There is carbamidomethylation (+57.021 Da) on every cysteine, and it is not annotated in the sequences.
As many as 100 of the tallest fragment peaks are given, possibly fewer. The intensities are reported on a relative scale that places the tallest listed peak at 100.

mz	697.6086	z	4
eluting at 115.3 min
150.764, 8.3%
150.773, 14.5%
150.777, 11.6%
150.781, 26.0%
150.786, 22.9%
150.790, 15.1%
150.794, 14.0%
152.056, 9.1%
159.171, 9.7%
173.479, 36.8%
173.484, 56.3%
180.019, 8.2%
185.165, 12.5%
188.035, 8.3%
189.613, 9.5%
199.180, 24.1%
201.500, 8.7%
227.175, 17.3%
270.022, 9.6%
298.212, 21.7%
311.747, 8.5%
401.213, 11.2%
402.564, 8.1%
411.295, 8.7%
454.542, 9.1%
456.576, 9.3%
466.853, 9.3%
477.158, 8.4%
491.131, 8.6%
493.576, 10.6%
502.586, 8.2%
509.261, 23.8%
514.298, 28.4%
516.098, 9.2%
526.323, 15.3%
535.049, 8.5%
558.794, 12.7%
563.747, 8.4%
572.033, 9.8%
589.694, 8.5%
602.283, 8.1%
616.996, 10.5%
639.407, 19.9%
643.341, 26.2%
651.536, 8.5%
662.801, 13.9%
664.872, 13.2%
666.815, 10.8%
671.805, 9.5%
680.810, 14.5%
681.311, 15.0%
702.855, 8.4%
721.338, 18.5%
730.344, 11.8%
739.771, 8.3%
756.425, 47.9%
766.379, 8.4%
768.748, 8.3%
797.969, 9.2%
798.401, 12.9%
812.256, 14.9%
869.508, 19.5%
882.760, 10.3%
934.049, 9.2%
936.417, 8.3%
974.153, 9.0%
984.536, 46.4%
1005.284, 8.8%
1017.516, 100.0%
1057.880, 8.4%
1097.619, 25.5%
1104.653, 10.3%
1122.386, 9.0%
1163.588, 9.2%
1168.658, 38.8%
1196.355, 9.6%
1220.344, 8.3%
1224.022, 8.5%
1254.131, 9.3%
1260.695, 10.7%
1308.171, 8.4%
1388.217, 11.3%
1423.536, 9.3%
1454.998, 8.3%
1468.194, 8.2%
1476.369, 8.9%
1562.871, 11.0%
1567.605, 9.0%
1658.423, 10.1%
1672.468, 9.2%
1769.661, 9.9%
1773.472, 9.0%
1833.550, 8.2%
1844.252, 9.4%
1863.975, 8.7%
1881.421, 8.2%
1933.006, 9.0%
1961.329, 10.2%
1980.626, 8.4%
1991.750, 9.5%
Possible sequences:
1) AGSTDVYHSGSGALGVVIVPDIFGFGHK: 0.60
Observed mass: 2786.405 Da
Ions assigned: 1017.516: y9; 509.261: y9^2; 558.794: y10^2; 664.872: y12^2; 680.810: b15^2; 730.344: b16^2; 671.805: b15-18^2; 721.338: b16-18^2; 681.311: b15^2 isotope

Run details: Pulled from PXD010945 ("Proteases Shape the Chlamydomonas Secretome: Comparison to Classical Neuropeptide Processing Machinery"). Organism(s): Chlamydomonas reinhardtii. Experimental condition: material: soluble secretome of mating gametes; extract: SDS-PAGE gel slice, tryptic digest. The peptides come from proteins digested with trypsin. Mass spectrometer: Orbitrap Fusion. Fragmentation method: HCD.